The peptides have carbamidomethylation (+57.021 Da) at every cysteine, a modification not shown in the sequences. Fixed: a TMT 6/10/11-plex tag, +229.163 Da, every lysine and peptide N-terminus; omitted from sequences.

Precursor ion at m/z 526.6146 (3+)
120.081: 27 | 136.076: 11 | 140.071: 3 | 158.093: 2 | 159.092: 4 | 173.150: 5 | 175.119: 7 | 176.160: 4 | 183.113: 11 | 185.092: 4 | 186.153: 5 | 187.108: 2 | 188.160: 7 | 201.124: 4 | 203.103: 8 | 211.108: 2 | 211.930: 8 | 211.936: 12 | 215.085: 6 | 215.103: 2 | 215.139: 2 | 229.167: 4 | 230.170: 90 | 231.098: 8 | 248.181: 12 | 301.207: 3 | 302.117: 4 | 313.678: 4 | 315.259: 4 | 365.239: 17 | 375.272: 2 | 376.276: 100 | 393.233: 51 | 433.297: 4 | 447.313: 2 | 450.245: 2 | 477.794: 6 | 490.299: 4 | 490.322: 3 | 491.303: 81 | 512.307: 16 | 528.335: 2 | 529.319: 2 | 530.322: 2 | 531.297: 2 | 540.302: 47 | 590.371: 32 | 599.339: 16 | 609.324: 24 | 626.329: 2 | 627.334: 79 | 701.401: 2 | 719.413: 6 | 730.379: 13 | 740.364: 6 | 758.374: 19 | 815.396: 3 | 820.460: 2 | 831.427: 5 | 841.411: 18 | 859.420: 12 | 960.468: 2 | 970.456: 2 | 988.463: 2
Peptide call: YFSMTEVDK
Estimated confidence: 0.99
PTMs: only the fixed ones | Theoretical neutral mass: 1576.8213 Da | Precursor mass error: +0.4 ppm | Matched intensity: 82% | Observed mass: 1576.822 Da
Peak identities: 120.081: F immonium, 136.076: Y immonium, 187.108: int VD-CO, 203.103: int TE-CO, 215.103: int VD, 230.170: whole tag, 231.098: int TE, 365.239: a_1, 376.276: y_1, 393.233: b_1, 491.303: y_2, 512.307: a_2, 540.302: b_2, 590.371: y_3, 599.339: a_3, 609.324: b_3-H2O, 627.334: b_3, 701.401: y_4-H2O, 719.413: y_4, 730.379: a_4, 740.364: b_4-H2O, 758.374: b_4, 820.460: y_5, 831.427: a_5, 841.411: b_5-H2O, 859.420: b_5, 960.468: a_6, 970.456: b_6-H2O, 988.463: b_6

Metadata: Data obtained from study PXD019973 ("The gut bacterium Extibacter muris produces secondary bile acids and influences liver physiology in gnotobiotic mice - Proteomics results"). Sample species: Mus musculus. Recorded for this sample: material: liver. Cleavage enzyme: trypsin. Run on Q Exactive HF.